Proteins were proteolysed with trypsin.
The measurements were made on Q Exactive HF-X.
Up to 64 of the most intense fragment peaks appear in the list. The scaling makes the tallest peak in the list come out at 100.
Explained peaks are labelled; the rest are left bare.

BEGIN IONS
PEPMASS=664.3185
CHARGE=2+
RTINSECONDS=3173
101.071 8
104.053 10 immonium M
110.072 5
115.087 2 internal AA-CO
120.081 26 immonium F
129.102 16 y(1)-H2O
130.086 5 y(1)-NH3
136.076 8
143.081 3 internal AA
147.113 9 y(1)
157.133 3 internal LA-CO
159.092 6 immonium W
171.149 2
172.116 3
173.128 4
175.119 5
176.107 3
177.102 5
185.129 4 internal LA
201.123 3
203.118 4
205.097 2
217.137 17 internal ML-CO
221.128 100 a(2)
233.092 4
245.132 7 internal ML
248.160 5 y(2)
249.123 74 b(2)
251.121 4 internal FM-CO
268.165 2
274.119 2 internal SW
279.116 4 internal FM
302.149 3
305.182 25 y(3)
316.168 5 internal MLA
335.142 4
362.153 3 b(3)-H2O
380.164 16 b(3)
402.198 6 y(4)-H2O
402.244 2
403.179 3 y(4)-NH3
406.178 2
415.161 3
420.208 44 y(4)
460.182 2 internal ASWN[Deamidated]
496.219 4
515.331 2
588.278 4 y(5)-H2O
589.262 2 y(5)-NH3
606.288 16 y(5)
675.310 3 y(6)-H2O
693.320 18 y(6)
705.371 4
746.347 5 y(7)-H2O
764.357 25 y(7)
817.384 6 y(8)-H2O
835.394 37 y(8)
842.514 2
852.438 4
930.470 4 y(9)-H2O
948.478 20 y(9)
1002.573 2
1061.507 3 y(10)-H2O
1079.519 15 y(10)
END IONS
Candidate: TFMLAASWN[Deamidated]GTK
Confidence in the match: firm
Close rivals: none
Theoretical neutral mass: 1326.6278 Da
Mass error: -4.0 ppm
Share of listed intensity explained: 86%
Bond coverage: 10 of 11
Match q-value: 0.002
Measured neutral mass: 1326.622 Da